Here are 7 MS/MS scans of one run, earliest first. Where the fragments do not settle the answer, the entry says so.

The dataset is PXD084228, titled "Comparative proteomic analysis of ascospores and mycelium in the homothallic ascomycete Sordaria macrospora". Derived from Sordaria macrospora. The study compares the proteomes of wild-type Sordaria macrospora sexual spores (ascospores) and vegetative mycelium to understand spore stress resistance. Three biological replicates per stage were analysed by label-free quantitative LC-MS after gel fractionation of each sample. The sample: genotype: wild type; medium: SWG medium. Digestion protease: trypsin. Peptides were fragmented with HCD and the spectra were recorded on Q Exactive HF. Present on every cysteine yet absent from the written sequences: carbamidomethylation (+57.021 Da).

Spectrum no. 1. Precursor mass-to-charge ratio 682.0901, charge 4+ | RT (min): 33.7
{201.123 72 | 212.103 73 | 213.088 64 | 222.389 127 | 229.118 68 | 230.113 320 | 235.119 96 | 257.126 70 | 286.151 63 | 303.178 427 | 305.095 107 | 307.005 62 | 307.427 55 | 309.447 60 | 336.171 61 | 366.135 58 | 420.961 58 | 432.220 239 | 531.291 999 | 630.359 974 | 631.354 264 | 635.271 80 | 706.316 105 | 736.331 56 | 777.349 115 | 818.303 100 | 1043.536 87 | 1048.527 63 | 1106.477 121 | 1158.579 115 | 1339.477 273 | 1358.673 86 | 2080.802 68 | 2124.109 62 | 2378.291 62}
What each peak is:
- y4, 531.29
- y5, 630.36
- y2, 303.18
- b2, 230.11
- y3, 432.22
- y10, 1158.58
- b8, 777.35
- b7, 706.32
- PH internal, 235.12
- y9, 1043.54
- y12, 1358.67
- b6, 635.27
- b2-H2O, 212.10
- TV internal, 201.12
- QAG internal, 257.13
- VE internal, 229.12
- b2-NH3, 213.09
- y2-NH3, 286.15
Putative peptide: TQAGYNAAVAANPHTVN(+0.98)GENIVVEQR via the M+1 peak
Confidence: probable
Could also be: none in contention
Modifications: deamidation on N17; Calculated mass: 2723.3263 Da; Matched intensity: 71%; Precursor neutral mass: 2724.331 Da (M+1 peak)

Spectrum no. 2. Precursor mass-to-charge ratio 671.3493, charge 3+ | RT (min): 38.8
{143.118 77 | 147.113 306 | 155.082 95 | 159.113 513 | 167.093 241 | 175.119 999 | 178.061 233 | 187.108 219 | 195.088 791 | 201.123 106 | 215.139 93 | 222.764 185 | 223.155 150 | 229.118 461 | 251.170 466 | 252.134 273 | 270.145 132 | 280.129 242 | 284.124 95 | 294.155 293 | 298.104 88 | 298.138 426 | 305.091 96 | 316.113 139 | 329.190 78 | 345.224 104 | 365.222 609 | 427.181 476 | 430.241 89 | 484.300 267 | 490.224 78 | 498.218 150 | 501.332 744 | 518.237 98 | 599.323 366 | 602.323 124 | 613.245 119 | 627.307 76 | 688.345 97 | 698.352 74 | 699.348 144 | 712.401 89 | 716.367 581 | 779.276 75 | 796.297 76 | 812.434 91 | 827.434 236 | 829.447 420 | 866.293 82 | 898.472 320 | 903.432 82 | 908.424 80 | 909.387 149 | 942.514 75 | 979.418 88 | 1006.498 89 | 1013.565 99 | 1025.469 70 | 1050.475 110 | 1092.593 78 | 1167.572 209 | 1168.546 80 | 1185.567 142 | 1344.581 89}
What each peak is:
- y1, 175.12
- y7, 716.37
- y8, 829.45
- TPA-H2O internal, 252.13
- b10-NH3, 909.39
- y7-NH3, 699.35
- TPA internal, 270.15
- y6, 602.32
- b12-H2O, 1050.48
- y10, 1013.57
- b2, 155.08
- b3, 284.12
- y8-NH3, 812.43
- y4, 430.24
- b10-H2O, 908.42
- y3, 329.19
- y7-H2O, 698.35
Putative peptide: GPEGTPATQSAALLNTATGPR via the M+2 peak
Confidence: probable
Could also be: none in contention
Modifications: none; Calculated mass: 2009.0178 Da; Matched intensity: 26%; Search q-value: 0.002; Precursor neutral mass: 2011.026 Da (M+2 peak)

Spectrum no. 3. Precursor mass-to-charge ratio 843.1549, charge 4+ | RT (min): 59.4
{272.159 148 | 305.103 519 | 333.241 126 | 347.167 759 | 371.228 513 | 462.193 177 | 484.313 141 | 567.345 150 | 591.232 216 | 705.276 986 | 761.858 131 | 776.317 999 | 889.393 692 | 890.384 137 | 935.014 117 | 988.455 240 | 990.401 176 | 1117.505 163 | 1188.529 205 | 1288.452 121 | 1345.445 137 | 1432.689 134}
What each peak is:
- y7, 776.32
- y6, 705.28
- y3, 347.17
- y8, 889.39
- b4, 371.23
- y9, 988.46
- y5, 591.23
- y11, 1188.53
- y4, 462.19
- y10, 1117.51
- b6-H2O, 567.35
- GIT internal, 272.16
- b5, 484.31
Putative peptide: TVIGITFGNSNSSIACTVDDKAEVIANEDGDR via the M+1 peak
Confidence: favoured
Could also be: TVIGITFGNSN(+0.98)SSIACTVDDKAEVIANEDGDR (outside chance); TVIGITFGN(+0.98)SNSSIACTVDDKAEVIANEDGDR (outside chance)
A deamidated peptide is hard to tell from a heavier isotope of the unmodified one.
Precursor neutral mass: 3368.590 Da (M+1 peak)

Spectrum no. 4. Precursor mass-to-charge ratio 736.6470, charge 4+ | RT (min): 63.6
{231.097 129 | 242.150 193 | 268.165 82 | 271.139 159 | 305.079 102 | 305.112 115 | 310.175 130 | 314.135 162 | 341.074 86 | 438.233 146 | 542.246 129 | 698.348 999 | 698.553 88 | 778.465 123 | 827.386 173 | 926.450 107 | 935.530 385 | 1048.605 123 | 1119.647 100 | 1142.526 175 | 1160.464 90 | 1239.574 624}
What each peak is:
- y6, 698.35
- y11, 1239.57
- b9, 935.53
- QI internal, 242.15
- y10, 1142.53
- y7, 827.39
- PSE internal, 314.14
- b3, 271.14
- y4, 438.23
- y2, 310.18
- TE internal, 231.10
- PSEVE internal, 542.25
- b10, 1048.61
- y8, 926.45
- b11, 1119.65
Putative peptide: AQAPKPITQIATEIGLAPSEVEPYGAYK via the M+1 peak
Confidence: probable
Could also be: none in contention
Modifications: none; Calculated mass: 2941.5437 Da; Matched intensity: 84%; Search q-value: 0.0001; Precursor neutral mass: 2942.559 Da (M+1 peak)

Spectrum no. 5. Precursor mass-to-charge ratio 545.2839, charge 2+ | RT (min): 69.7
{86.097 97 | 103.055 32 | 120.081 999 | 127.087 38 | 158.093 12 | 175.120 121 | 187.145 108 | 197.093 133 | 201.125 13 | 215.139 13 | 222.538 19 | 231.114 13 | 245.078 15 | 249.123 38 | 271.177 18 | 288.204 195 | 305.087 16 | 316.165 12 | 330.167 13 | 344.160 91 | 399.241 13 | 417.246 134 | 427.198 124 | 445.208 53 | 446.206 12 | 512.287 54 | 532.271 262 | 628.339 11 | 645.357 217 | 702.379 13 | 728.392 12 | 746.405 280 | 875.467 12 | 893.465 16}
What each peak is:
- imm F, 120.08
- y6, 746.41
- y4, 532.27
- y5, 645.36
- y2, 288.20
- y3, 417.25
- b2, 197.09
- b4-H2O, 427.20
- y1, 175.12
- TI-CO internal, 187.15
- imm L/I, 86.10
- b3, 344.16
- b4, 445.21
- FT internal, 249.12
- y2-NH3, 271.18
- y7, 893.47
- DE internal, 245.08
- TI internal, 215.14
- y3-H2O, 399.24
- TID internal, 330.17
- FT-H2O internal, 231.11
- a3, 316.17
- y7-H2O, 875.47
- y1-NH3, 158.09
- y6-H2O, 728.39
- y5-NH3, 628.34
Putative peptide: VN(-17.03)FTIDEIR
Confidence: favoured
Could also be: none in contention
Precursor neutral mass: 1088.553 Da

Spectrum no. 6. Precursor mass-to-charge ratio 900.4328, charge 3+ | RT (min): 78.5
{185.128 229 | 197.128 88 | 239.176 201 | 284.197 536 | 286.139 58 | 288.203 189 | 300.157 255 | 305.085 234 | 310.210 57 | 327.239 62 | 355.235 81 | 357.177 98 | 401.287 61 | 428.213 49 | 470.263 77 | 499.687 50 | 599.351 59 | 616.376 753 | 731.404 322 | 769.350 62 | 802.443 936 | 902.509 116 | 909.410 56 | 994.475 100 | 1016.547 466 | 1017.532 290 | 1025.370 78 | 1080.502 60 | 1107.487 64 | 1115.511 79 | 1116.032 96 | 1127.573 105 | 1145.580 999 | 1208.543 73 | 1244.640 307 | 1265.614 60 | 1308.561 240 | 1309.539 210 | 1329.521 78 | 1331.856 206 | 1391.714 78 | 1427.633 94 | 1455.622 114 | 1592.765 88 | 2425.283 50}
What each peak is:
- y10, 1145.58
- y7, 802.44
- y5, 616.38
- b3, 284.20
- y9, 1016.55
- y6, 731.40
- y11, 1244.64
- LAD internal, 300.16
- b14, 1308.56
- AL internal, 185.13
- y2, 288.20
- b15, 1455.62
- y10-H2O, 1127.57
- a15, 1427.63
- y14, 1592.77
- b4, 355.24
- y21++, 1115.51
- y12, 1391.71
- b5, 470.26
- y23++, 1208.54
- b12, 1107.49
- a4, 327.24
- y3, 401.29
- y5-NH3, 599.35
- DGI internal, 286.14
Putative peptide: VALADAGDGISDSNFVEDVADNTILR, carrying a sodium ion in place of a proton (+21.982 Da) at an undetermined site
Confidence: probable
Could also be: none in contention
Precursor neutral mass: 2698.277 Da

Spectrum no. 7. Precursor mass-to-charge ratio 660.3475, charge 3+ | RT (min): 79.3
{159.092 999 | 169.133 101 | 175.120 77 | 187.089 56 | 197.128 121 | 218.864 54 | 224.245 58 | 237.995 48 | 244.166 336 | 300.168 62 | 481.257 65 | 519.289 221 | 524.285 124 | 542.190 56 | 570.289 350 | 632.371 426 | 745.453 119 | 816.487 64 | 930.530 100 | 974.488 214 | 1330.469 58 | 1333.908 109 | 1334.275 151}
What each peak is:
- imm W, 159.09
- y6, 632.37
- y5, 519.29
- y7, 745.45
- y9, 930.53
- y1, 175.12
- y8, 816.49
- y3-NH3, 300.17
Putative peptide: NASM(+15.99)EWTLVNALLTTAAR via the M+1 peak
Confidence: probable
Could also be: none in contention
Modifications: oxidation on M4; Calculated mass: 1976.9990 Da; Matched intensity: 52%; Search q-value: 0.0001; Precursor neutral mass: 1978.021 Da (M+1 peak)